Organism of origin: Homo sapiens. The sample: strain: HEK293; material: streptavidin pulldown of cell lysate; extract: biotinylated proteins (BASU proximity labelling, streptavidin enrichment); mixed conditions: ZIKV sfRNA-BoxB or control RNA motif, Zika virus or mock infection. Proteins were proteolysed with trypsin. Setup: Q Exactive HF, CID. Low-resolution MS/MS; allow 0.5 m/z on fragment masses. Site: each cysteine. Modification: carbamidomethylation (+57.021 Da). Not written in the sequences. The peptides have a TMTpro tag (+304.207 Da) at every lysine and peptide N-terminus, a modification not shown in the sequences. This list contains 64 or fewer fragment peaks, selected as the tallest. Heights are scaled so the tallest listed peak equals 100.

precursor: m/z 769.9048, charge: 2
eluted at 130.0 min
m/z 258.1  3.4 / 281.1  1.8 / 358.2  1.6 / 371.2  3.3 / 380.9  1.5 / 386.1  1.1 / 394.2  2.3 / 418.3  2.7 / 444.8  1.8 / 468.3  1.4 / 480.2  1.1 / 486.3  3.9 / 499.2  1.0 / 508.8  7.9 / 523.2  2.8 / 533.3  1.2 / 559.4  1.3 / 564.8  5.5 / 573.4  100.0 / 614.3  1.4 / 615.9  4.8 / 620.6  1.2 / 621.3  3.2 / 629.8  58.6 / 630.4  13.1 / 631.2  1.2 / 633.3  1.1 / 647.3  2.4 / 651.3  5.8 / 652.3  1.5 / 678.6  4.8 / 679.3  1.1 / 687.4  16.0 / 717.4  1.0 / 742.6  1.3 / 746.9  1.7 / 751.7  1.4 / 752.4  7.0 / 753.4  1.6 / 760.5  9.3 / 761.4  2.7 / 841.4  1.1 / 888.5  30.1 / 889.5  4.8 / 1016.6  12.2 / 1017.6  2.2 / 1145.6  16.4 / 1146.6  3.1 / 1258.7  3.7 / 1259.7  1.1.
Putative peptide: LDNLQQEIDF
Confidence in the match: 0.99
Other contenders: none found
Modifications: only the fixed ones
Chemical formula: C62[13C]7H108N14[15N]2O23
Intensity explained: 32%
Backbone bonds with an ion: 7 of 9
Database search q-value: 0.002
Protein match: Keratin, type II cytoskeletal 1 (KRT1, P04264)
Specificity: one end was not made by the enzyme
Annotation:
888.5 b5
1145.6 b7
630.4 b3-NH3
1016.6 b6
760.5 b4
651.3 y5
889.5 b5 M+1
1258.7 b8
1146.6 b7 M+1
523.2 y4
418.3 b1
647.3 b3
394.2 y3
1017.6 b6 M+1
281.1 y2
652.3 y5 M+1
1259.7 b8 M+1